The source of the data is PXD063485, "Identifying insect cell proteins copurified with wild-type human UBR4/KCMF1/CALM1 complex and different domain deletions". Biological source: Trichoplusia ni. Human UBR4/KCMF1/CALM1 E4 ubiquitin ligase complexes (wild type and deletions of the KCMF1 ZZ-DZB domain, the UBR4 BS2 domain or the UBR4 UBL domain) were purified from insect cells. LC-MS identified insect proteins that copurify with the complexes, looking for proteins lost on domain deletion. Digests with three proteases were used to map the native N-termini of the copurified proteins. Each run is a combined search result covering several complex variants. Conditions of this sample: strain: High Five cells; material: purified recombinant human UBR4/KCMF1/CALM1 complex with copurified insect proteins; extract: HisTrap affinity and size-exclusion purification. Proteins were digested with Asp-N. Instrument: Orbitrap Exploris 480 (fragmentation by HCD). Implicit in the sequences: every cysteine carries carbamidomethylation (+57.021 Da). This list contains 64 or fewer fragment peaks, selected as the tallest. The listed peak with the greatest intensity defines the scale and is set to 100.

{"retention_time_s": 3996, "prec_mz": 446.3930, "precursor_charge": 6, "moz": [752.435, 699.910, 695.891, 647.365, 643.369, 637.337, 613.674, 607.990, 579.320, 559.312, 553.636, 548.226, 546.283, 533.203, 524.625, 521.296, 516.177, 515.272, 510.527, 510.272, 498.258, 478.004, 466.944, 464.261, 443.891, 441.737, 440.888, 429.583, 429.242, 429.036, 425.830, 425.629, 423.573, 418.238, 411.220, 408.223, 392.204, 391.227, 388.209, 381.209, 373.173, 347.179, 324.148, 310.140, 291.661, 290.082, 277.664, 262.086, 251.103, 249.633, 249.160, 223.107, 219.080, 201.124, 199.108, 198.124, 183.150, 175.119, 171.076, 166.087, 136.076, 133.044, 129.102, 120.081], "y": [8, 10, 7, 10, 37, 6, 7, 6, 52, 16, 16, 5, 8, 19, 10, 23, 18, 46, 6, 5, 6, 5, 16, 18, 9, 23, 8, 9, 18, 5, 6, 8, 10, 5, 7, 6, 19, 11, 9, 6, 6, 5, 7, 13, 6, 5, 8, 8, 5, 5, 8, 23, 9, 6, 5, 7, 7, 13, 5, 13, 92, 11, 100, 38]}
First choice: CEKDSKSYNYIKKFVERHWR
How sure: almost certain
Runners-up: none
Modified residues: only the fixed ones
Bond coverage: 12 of 19
Source protein: Protein LSM12 homolog A-like (LOC113491639, A0A7E5V8A1)
Position in protein: 153-172
Protein's organism: Trichoplusia ni
Precursor neutral mass: 2672.314 Da
Specificity: one end was not made by the enzyme
Residues the ladder does not order: C1-E2, K3-D4, S5-Y8, E16-R17, H18-W19
Identified fragments:
  120.081 imm F
  133.044 a1
  136.076 imm Y
  175.119 y1
  223.107 SY-CO internal
  249.633 y3++
  251.103 SY internal
  262.086 a2
  290.082 b2
  324.148 HW internal
  373.173 EKD internal
  392.204 y5++
  429.242 y9+++
  441.737 y6++
  466.944 y10+++
  498.258 y3
  515.272 y7++
  516.177 b4-NH3
  521.296 y11+++
  533.203 b4
  548.226 b9-NH3++
  559.312 y12+++
  579.320 y8++
  637.337 y4-NH3
  643.369 y9++
  699.910 y10++